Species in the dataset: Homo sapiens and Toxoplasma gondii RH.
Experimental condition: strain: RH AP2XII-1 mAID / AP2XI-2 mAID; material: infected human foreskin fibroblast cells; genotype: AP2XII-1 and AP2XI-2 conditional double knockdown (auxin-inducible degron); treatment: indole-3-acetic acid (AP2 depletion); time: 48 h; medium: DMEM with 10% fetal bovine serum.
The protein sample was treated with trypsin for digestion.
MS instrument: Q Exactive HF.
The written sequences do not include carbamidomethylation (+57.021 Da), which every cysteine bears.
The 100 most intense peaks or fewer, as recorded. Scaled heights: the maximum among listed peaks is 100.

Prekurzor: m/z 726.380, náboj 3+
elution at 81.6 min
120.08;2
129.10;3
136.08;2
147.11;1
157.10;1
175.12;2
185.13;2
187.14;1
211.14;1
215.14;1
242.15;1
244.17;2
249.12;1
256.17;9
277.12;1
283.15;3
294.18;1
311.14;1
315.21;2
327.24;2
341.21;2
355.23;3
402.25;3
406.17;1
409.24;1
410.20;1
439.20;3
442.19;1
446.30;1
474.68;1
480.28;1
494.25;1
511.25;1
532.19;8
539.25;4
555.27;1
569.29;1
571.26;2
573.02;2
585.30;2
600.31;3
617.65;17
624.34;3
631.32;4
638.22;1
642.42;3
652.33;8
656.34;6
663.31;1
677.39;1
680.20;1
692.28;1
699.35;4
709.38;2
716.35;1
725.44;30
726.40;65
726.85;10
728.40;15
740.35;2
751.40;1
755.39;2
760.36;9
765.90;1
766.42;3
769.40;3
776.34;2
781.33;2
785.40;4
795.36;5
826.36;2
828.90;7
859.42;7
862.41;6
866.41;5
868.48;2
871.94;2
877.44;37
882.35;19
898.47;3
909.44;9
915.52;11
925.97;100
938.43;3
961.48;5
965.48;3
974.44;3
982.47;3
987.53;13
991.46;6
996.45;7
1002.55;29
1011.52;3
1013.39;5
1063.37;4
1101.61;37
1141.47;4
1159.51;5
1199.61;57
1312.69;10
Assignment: GVVAPPSGAELPDKVENDVQR
Confidence: 99%
Competing matches: none
Modified residues: none | Chemical formula: C93H153N27O33 | Theoretical neutral mass: 2176.1124 Da | Backbone bonds with an ion: 14 of 20 | Protein's organism: Toxoplasma gondii | Observed mass: 2176.118 Da | Residues whose order the peaks leave open: G1-V2, G8-E10, P12-D13, N17-D18, V19-Q20
Assignments: 129.10 a2; 157.10 b2; 175.12 y1; 211.14 int(LP); 256.17 b3; 402.25 y3; 410.20 int(PPSGA); 442.19 int(PSGAE); 539.25 int(PPSGAE); 555.27 int(PSGAEL); 600.31 y10^2; 631.32 y5; 709.38 b15^2; 760.36 y6; 785.40 y14^2; 828.90 y15^2; 859.42 y7; 877.44 y16^2; 925.97 y17^2; 961.48 y18^2; 987.53 y8; 1199.61 y10; 1312.69 y11